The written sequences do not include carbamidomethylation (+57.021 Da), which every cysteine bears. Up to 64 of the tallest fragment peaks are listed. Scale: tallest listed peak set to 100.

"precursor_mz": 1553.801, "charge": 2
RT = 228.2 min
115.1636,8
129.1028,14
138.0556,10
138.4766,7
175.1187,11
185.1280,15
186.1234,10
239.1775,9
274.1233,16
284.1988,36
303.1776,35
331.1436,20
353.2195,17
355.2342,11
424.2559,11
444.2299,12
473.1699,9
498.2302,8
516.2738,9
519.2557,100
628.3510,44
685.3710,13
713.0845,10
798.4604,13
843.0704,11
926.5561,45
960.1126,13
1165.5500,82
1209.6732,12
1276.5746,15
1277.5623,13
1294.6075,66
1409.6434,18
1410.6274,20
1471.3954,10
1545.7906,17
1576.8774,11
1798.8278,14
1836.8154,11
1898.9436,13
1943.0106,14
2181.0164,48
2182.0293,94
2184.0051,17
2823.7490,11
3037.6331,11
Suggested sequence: VALALCLGKPADVYLIDEPSAYLDSEQR [90%]
Mods: only the fixed ones | Calculated mass: 3105.5693 Da | Bonds covered: 13 of 27 | Source protein: ATP-binding cassette sub-family E member 1 (ABCE1, P61221) | Protein positions: 470-497 | Observed mass: 3105.587 Da | Residues whose order the peaks leave open: V1-L3, L5-C6, L7-G8, P10-D12, Y14-I16, P19-D24, S25-E26
Peak identities:
| m/z | ion |
|---|---|
| 175.1187 | y1 +R |
| 303.1776 | y2 +Q |
| 519.2557 | y4 +SE |
| 1165.5500 | y10 |
| 1294.6075 | y11 +E |
| 1409.6434 | y12 +D |
| 1798.8278 | y15 +YLI |
| 2181.0164 | y19 |
| 284.1988 | b3 +VAL |
| 355.2342 | b4 +A |
| 628.3510 | b6 +LC |
| 798.4604 | b8 +LG |
| 926.5561 | b9 +K |
| 1209.6732 | b12 +PAD |
| 1276.5746 | y11-H2O |
| 1277.5623 | y11-NH3 |
| 185.1280 | AL internal |
| 186.1234 | GK internal |
| 274.1233 | LC internal |
| 331.1436 | CLG internal |
| 444.2299 | LCLG internal |
| 2182.0293 | y19 iso1 |

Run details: The sample was prepared from Homo sapiens. Recorded for this sample: material: cell line; strain: IOSE397. Digested with trypsin. Tandem mass spectra were obtained by HCD.